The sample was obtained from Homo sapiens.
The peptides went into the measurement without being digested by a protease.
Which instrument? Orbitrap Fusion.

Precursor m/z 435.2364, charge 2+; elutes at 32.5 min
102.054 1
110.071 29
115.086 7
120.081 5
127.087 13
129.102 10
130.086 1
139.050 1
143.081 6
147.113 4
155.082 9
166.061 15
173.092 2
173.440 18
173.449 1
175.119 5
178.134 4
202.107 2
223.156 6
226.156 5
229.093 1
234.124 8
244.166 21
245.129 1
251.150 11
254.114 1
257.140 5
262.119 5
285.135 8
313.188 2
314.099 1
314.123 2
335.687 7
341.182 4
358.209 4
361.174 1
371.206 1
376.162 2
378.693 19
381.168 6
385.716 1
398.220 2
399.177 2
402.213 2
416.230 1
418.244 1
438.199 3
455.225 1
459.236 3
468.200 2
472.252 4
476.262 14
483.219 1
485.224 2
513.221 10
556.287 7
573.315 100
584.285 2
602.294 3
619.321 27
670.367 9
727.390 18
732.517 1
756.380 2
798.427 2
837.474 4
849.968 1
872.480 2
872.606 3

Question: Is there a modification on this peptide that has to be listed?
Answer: None.

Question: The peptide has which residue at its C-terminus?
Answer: Arginine, written R.

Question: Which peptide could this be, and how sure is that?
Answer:
- AAGPPGPFR 0.99

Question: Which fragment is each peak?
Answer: 175.119 is y1; 476.262 is y4; 573.315 is y5; 670.367 is y6; 335.687 is y6^2; 727.390 is y7; 798.427 is y8; 143.081 is b2; 402.213 is y3-NH3; 459.236 is y4-NH3; 556.287 is y5-NH3; 115.086 is a2; 120.081 is immonium F
Likely interfering peptide: IHFNNPK, charge 2, m/z 435.24; its peaks: 147.113 is y1; 244.166 is y2; 251.150 is b2; 358.209 is y3; 398.220 is b3; 472.252 is y4; 619.321 is y5; 756.380 is y6